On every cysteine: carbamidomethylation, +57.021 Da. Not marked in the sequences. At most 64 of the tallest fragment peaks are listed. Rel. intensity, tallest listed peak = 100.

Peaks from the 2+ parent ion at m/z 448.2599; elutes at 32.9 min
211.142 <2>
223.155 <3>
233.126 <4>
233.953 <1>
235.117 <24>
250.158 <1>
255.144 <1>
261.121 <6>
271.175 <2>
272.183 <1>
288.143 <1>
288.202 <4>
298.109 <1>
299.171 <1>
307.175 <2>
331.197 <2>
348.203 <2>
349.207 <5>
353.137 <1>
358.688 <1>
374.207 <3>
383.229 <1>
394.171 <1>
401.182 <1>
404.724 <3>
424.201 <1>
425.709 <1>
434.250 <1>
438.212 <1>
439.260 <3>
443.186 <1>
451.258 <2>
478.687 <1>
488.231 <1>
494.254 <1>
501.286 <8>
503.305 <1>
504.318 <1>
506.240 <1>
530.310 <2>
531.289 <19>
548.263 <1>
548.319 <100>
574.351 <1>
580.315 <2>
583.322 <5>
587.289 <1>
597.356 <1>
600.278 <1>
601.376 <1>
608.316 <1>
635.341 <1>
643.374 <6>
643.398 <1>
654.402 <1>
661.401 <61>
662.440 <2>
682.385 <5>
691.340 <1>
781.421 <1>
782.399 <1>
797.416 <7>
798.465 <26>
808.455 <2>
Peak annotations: [(211.142, "internal-LP"), (233.126, "internal-PY-CO"), (235.117, "b2"), (261.121, "internal-PY"), (271.175, "y2-NH3"), (288.202, "y2"), (348.203, "b3"), (374.207, "internal-LPY"), (439.260, "prec-H2O^2"), (451.258, "y3"), (530.310, "y4-H2O"), (531.289, "y4-NH3"), (548.319, "y4"), (608.316, "b5"), (661.401, "y5"), (781.421, "y6-NH3"), (798.465, "y6")]
Possible sequences:
- PHLPYIR (near certain, 98%)
Modifications: none
Elemental formula: C43H66N12O9
Monoisotopic mass: 894.5076 Da
Precursor mass error: -2.6 ppm
Bond coverage: 5 of 6
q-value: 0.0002
From protein: Anti-anti sigma factor/receiver protein PhyR (phyR, A0A0H3CBZ6)
Order not fixed by the main ion series: I6-R7

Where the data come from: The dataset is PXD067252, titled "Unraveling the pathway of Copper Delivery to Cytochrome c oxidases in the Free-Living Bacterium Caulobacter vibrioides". The sample comes from Caulobacter vibrioides NA1000. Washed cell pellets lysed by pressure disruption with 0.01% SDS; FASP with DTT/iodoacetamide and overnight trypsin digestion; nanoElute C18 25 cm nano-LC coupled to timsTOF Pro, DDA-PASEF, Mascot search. Sample details: strain: NA1000; material: whole cells. The peptides result from digestion with trypsin. Run on timsTOF Pro.